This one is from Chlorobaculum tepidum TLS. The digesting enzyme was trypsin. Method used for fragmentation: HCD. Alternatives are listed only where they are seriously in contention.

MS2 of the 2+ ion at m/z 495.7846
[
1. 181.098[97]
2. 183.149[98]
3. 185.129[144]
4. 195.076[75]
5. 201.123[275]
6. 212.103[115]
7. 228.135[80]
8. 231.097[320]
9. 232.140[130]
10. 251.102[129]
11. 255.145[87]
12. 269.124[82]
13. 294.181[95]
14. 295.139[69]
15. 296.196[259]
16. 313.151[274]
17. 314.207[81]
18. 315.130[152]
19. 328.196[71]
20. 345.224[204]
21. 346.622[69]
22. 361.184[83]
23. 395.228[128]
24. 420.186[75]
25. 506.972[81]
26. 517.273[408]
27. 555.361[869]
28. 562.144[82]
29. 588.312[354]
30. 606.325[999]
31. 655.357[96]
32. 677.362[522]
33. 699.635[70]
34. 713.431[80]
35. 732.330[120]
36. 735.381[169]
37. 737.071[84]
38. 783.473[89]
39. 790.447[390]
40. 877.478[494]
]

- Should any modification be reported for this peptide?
  Negative.

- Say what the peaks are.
  294.181	y2 +FK
395.228	y3 +T
606.325	y5 +PN
677.362	y6 +A
790.447	y7 +L
877.478	y8 +S
201.123	b2 +LS
314.207	b3 +L
588.312	y5-H2O
296.196	b3-H2O
185.129	internal LA
212.103	internal PN
295.139	internal PNT-H2O
313.151	internal PNT

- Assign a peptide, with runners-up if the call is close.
  LSLAPNTFK
Chance of being right: 99%